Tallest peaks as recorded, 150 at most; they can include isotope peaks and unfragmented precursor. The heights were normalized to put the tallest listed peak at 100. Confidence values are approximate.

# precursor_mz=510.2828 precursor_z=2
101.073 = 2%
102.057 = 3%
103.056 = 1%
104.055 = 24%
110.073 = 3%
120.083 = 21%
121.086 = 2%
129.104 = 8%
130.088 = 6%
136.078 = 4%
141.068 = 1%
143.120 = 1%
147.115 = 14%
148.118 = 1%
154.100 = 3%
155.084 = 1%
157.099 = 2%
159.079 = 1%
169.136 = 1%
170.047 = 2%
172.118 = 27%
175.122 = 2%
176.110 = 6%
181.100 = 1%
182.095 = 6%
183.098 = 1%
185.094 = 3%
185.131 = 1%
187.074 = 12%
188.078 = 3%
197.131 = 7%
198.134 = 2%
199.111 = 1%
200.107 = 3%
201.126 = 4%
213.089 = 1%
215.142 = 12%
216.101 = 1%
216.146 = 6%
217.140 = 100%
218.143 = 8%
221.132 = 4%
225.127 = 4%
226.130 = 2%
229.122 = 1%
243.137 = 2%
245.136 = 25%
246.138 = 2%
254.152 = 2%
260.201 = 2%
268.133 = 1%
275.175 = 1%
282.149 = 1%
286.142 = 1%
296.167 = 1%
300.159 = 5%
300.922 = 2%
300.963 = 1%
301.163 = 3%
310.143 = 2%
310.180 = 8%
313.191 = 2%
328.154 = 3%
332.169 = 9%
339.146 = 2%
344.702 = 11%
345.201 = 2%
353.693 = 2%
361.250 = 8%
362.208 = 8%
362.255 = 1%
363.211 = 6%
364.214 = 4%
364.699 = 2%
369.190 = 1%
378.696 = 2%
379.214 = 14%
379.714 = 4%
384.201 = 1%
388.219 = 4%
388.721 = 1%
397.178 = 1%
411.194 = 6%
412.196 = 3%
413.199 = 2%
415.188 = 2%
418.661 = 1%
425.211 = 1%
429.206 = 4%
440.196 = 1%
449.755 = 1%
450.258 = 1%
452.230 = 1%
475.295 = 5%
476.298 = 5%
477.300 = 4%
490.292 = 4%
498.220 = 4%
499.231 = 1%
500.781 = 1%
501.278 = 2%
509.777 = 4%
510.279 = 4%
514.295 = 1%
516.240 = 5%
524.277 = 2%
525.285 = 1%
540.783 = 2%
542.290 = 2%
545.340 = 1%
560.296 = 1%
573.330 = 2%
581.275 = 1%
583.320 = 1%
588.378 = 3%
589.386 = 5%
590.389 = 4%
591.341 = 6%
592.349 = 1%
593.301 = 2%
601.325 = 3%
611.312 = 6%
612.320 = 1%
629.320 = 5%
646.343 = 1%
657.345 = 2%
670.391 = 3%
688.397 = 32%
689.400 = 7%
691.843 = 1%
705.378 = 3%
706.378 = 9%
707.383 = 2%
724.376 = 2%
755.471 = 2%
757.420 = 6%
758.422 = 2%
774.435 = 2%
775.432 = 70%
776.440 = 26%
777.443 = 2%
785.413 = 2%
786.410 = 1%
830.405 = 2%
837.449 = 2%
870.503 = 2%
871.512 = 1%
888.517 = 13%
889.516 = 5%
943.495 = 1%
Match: MLSPTETLK (confidence 99%)
Theoretical neutral mass: 1018.5369 Da
Cleavages seen: 8 of 8
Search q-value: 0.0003
Neutral mass: 1018.551 Da
Order taken from the database: none
Annotated peaks:
  102.057 Imm-E
  104.055 Imm-M
  129.104 y(1)-H2O
  130.088 y(1)-NH3
  147.115 y(1)
  148.118 y(1) iso1
  157.099 internal SP-CO
  181.100 internal PT-H2O
  185.094 internal SP
  197.131 internal TL-H2O
  198.134 internal TL-H2O iso1
  199.111 internal PT
  201.126 internal LS
  215.142 internal TL
  217.140 a(2)
  218.143 a(2) iso1
  245.136 b(2)
  246.138 b(2) iso1
  260.201 y(2)
  268.133 internal SPT-H2O
  286.142 internal SPT
  310.143 internal PTE-H2O
  328.154 internal PTE
  332.169 b(3)
  344.702 y(6)++
  345.201 y(6)++ iso1
  361.250 y(3)
  362.255 y(3) iso1
  379.214 y(7)-H2O++
  379.714 y(7)-H2O++ iso1
  388.219 y(7)++
  388.721 y(7)++ iso1
  415.188 internal SPTE
  429.206 internal PTET
  490.292 y(4)
  501.278 p-H2O++
  510.279 p++
  542.290 internal PTETL
  573.330 y(5)-H2O
  591.341 y(5)
  592.349 y(5) iso1
  670.391 y(6)-H2O
  688.397 y(6)
  689.400 y(6) iso1
  757.420 y(7)-H2O
  758.422 y(7)-H2O iso1
  775.432 y(7)
  776.440 y(7) iso1
  777.443 y(7) iso2
  870.503 y(8)-H2O
  871.512 y(8)-H2O iso1
  888.517 y(8)
  889.516 y(8) iso1

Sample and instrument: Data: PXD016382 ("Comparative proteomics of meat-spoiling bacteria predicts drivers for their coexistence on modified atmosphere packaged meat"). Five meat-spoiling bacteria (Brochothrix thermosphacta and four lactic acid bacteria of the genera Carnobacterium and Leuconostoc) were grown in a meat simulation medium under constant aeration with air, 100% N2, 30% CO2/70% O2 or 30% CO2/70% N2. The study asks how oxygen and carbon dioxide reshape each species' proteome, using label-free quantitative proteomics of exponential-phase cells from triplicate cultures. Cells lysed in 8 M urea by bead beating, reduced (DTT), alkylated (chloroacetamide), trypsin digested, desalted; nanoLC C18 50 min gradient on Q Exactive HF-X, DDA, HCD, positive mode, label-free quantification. Sample details: material: bacterial cells; medium: meat simulation medium; time: exponential growth phase. Digestion of the proteins employed trypsin. Measured on Q Exactive HF-X (HCD).